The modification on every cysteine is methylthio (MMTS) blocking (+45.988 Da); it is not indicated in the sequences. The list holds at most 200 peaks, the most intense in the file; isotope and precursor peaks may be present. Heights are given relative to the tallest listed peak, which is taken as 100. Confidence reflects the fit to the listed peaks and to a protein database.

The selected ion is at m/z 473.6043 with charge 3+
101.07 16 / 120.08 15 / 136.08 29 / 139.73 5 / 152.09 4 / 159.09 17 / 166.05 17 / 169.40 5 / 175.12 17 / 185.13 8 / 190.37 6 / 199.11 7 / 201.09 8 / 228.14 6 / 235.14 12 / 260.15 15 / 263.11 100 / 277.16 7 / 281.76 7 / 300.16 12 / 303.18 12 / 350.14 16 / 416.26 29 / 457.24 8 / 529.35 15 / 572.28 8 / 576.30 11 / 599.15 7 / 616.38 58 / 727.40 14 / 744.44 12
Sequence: VYLAEVQSLIQR (prob. 99%)
Chemical formula: C64H107N17O19
Error: -1.3 ppm
Share of listed intensity explained: 50%
Bond coverage: 7 of 11
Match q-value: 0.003
Order taken from the database: V1-E5
Matched peaks: 101.07 Imm-Q, 136.08 Imm-Y, 175.12 y1, 185.13 internal LA, 201.09 internal AE, 228.14 internal VQ, 235.14 a2, 277.16 internal YL, 300.16 internal AEV, 303.18 y2, 416.26 y3, 529.35 y4, 576.30 b5, 616.38 y5, 744.44 y6

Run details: The sample is from Acipenser baerii. Digestion: trypsin. Acquisition was done on Orbitrap Exploris 480.